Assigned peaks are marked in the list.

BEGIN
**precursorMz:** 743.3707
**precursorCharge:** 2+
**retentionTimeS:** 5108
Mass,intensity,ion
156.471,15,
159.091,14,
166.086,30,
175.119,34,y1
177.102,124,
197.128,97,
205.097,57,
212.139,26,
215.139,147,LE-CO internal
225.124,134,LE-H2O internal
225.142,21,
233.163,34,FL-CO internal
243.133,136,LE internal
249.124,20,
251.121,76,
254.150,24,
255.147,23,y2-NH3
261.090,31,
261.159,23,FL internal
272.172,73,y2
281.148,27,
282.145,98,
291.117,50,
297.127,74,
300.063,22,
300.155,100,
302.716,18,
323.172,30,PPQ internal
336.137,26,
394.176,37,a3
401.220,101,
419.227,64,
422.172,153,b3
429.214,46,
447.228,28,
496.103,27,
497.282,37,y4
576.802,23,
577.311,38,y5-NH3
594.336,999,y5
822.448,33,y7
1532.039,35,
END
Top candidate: (pyro)-QYFLELDPPQPR
Posterior probability: 0.99
Competing matches: none
PTMs: cyclisation to pyroglutamate on the N-terminus | Chemical formula: C70H100N16O20 | Monoisotopic mass: 1484.7300 Da | Precursor error: -2.1 ppm | Backbone bonds with an ion: 6 of 11 | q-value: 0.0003 | Protein: Aminotransferase YodT (MMYC01_200099, A0A150ASM3) | Measured neutral mass: 1484.727 Da

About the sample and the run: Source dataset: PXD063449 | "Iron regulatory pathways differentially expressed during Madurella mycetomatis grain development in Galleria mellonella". The sample under study is from Madurella mycetomatis. Recorded for this sample: strain: MM55; material: mycelia; treatment: iron limitation; time: 7 days; medium: iron-deplete yeast nitrogen base with glucose and glutamine, pH 6.5; extract: SDS lysate, FASP tryptic digest. Digested with trypsin. Instrument: Q Exactive, HCD.